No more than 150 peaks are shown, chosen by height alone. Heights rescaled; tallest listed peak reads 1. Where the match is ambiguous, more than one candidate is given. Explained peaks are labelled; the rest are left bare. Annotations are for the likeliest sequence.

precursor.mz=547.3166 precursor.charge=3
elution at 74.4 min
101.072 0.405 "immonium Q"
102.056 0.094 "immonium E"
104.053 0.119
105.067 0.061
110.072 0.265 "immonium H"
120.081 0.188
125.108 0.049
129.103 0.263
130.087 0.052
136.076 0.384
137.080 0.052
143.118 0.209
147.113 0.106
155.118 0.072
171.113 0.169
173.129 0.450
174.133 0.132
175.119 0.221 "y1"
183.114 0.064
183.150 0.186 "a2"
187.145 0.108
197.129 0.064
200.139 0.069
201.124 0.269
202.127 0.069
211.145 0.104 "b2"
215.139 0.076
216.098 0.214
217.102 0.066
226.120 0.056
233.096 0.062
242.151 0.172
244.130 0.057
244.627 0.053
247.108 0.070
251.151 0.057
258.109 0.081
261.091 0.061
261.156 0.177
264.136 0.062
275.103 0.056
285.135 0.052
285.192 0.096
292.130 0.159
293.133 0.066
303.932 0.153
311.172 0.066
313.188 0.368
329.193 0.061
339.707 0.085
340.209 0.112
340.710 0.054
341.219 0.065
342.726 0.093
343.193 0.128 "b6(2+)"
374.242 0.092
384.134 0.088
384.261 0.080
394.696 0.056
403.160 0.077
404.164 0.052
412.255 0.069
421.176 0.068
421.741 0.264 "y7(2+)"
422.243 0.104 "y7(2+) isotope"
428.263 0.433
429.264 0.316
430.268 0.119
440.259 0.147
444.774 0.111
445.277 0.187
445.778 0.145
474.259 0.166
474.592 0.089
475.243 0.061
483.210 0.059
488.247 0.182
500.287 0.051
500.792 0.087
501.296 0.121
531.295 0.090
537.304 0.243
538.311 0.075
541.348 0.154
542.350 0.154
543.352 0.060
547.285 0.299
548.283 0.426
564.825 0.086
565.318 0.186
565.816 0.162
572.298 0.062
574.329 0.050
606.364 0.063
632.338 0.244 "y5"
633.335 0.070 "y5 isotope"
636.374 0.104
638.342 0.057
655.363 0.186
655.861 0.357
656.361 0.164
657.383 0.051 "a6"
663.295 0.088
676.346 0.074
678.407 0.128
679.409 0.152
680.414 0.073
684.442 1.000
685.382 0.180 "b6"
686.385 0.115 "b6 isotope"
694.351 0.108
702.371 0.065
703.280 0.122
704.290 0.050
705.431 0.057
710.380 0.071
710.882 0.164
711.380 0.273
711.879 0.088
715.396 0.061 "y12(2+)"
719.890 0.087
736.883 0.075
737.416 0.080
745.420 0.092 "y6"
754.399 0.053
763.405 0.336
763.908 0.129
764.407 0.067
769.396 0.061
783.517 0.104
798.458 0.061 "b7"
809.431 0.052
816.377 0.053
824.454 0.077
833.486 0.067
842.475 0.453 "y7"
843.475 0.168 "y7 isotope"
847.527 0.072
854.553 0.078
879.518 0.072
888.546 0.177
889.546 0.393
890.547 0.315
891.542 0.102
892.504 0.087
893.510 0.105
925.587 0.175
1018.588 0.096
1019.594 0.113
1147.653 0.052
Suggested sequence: LPHSLHIPLSQLER - fairly confident, 90%
Molecular formula: C74H122N22O20; Precursor error: +4.5 ppm; Share of listed intensity explained: 16%; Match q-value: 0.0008; Source protein: Adenylyltransferase and sulfurtransferase MOCS3 (Mocs3, A2BDX3); Protein's organism: Mus musculus; Measured neutral mass: 1638.928 Da
Probable second peptide in the scan: MDHVYGLSTVYLNK (3+), giving 147.113 y1; 261.156 y2; 374.242 y3; 384.134 b3; 537.304 y4; 636.374 y5; 737.416 y6; 816.377 b7; 824.454 y7

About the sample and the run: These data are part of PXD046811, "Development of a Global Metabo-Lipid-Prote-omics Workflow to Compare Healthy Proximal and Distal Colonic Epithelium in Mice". Sampled organism(s): Mus musculus. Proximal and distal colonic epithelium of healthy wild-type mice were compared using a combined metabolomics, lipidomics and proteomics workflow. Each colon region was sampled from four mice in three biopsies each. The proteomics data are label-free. The enzyme used for digestion was trypsin. Fragmentation by HCD; spectra measured on Q Exactive HF-X.